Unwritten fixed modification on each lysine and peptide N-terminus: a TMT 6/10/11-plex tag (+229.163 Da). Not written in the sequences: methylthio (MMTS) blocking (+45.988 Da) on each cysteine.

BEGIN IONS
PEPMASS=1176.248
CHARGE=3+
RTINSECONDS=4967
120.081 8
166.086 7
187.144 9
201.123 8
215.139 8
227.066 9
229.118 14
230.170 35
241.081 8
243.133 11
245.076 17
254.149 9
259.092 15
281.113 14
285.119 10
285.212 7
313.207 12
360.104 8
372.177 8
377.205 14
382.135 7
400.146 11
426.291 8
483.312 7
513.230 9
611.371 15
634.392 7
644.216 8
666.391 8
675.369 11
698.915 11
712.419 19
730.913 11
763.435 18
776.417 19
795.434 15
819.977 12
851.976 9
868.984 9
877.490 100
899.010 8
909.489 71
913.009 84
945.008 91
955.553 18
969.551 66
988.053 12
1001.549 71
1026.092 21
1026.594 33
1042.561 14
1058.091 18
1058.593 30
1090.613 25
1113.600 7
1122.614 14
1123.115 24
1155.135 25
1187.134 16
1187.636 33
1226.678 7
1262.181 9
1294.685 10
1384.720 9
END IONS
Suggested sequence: M[Oxidation]LGQTPTKEELDAIIEEVDEDGSGTIDF
Reliability: 0.99
Chemical formula: C146[13C]8H246N32[15N]2O57S | Theoretical neutral mass: 3525.7326 Da | Explained intensity: 47% | Protein: Troponin C, skeletal muscle (Tnnc2, P20801) | Location: 46-73 | Species: Mus musculus | Precursor neutral mass: 3525.722 Da | Specificity: one end was not made by the enzyme
Ion assignments:
- 120.081: immonium F
- 166.086: y1
- 230.170: tag ion
- 281.113: y2
- 360.104: int DED
- 372.177: int EEL
- 377.205: b1
- 426.291: b2-64
- 483.312: b3-64
- 611.371: b4-64
- 666.391: b8^2
- 675.369: b4
- 712.419: b5-64
- 730.913: b9^2
- 776.417: b5
- 795.434: b10^2
- 851.976: b11^2
- 909.489: b12^2
- 945.008: b13^2
- 1001.549: b14^2
- 1058.091: b15^2
- 1058.593: b15^2 iso1
- 1113.600: b16-18^2
- 1122.614: b16^2
- 1123.115: b16^2 iso1
- 1187.134: b17^2
- 1187.636: b17^2 iso1

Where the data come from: Source species: Mus musculus. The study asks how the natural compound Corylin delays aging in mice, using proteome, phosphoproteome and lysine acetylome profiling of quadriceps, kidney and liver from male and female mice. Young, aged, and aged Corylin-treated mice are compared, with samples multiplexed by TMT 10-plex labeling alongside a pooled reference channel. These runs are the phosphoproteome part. Sample conditions: strain: C57BL/6J; material: quadriceps muscle; extract: TiO2 phosphopeptide enrichment (acetyl-lysine flow-through); sex: female; mixed groups: young, aged, aged + Corylin, pooled reference. The proteins were cleaved with trypsin. These spectra were measured on Orbitrap Fusion Lumos.